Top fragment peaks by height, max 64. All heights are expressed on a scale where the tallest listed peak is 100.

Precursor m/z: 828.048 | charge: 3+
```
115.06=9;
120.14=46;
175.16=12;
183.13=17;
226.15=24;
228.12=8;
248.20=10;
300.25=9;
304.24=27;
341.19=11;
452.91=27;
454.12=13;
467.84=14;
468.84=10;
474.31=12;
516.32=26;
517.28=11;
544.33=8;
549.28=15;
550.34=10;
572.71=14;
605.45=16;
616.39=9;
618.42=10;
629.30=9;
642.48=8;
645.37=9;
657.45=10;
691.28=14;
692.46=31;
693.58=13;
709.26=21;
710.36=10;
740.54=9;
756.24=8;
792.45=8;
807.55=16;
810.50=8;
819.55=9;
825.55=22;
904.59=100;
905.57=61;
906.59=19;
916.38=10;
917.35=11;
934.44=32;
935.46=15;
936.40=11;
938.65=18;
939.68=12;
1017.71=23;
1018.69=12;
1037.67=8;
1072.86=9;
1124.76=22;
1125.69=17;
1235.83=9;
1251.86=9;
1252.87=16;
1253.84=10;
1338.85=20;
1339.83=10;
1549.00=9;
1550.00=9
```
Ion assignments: 248.20 y2 | 605.45 y5 | 692.46 y6 | 807.55 y7 | 904.59 y8 | 452.91 y8++ | 1017.71 y9 | 1251.86 y11 | 1338.85 y12 | 1549.00 y14 | 549.28 b5 | 709.26 b6 | 934.44 b8 | 616.39 b11++ | 691.28 b6-H2O | 916.38 b8-H2O | 917.35 b8-NH3 | 120.14 imm. F | 693.58 y6 isotope | 710.36 b6 isotope | 905.57 y8 isotope | 935.46 b8 isotope | 1018.69 y9 isotope | 1339.83 y12 isotope | 1550.00 y14 isotope
Call: C(cam)EDGSC(cam)PQPLSSFLPDSPFITK
Probability: 0.99
Next best: none in contention
Intensity explained: 52% | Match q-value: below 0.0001 | Species: Toxoplasma gondii | Residues whose order the peaks leave open: C1-S5, P7-Q8, P9-L10, S12-F13, P18-I20, T21-K22

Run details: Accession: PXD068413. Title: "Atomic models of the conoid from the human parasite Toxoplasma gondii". The sample is from Toxoplasma gondii. Proteolytic enzyme: trypsin. MS instrument: Orbitrap Eclipse. Fragment masses are of low resolution, good to about 0.5 m/z.